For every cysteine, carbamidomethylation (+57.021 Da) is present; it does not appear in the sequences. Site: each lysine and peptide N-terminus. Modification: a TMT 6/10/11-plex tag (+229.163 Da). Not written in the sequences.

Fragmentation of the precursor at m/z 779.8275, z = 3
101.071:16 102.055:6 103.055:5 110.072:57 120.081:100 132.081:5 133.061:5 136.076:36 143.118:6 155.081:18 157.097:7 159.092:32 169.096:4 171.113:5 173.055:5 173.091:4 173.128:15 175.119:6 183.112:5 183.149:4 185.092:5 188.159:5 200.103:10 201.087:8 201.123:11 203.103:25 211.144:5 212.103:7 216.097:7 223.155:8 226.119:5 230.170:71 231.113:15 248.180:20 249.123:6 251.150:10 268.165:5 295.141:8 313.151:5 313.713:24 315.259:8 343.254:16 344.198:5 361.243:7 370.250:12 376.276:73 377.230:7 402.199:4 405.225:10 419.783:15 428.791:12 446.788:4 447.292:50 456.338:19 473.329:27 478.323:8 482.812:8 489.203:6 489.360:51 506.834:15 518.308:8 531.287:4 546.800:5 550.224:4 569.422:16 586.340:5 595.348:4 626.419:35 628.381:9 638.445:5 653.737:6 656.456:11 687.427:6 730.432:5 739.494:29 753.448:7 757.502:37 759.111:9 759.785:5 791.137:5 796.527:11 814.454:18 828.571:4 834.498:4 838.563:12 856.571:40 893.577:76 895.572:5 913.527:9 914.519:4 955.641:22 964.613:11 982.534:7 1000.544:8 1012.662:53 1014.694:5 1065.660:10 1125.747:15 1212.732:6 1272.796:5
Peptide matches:
  LLLSTVVGLFTAPGLHLK (very strong, 99%)
Mods: only the fixed ones
Calculated monoisotopic mass: 2336.4601 Da
Error: +0.2 ppm
Intensity explained: 66%
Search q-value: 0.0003
Precursor neutral mass: 2336.461 Da
Order not fixed by the main ion series: G14-L15
Ions assigned:
110.07 → imm. H
120.08 → imm. F
143.12 → internal-GL-CO
155.08 → internal-PG
157.10 → internal-VG
169.10 → internal-AP
171.11 → internal-GL
173.09 → internal-TA
173.13 → internal-LS-CO
183.11 → internal-LS-H2O
201.12 → internal-LS
223.16 → internal-LH-CO
226.12 → internal-APG
230.17 → tag ion
231.11 → internal-FT-H2O
249.12 → internal-FT
251.15 → internal-LH
268.17 → internal-PGL
313.71 → y3++
315.26 → a1
343.25 → b1
376.28 → y1
405.23 → internal-PGLH
447.29 → y6++
456.34 → b2
482.81 → y7++
489.36 → y2
518.31 → internal-PGLHL
569.42 → b3
626.42 → y3
638.45 → b4-H2O
656.46 → b4
757.50 → b5
796.53 → y5
828.57 → a6
838.56 → b6-H2O
856.57 → b6
893.58 → y6
955.64 → b7
964.61 → y7
1012.66 → b8
1065.66 → y8
1125.75 → b9
1212.73 → y9

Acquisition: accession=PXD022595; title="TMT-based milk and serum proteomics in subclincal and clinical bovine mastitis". The sample is from Bos taurus. Naturally occurring bovine mastitis was studied by quantifying milk and serum proteome changes in healthy cows, cows with subclinical mastitis and cows with clinical mastitis. Samples from individual cows were TMT sixplex labelled together with a pooled internal standard and analysed by shotgun LC-MS/MS; these runs are the serum sets. BCA protein assay; 35 µg protein reduced (DTT), alkylated (IAA), acetone-precipitated, trypsin-digested; TMT sixplex labelling with pooled internal standard; DDA LC-MS/MS on Q Exactive. Recorded for this sample: material: serum. Proteolysis was carried out with trypsin. MS used: Q Exactive.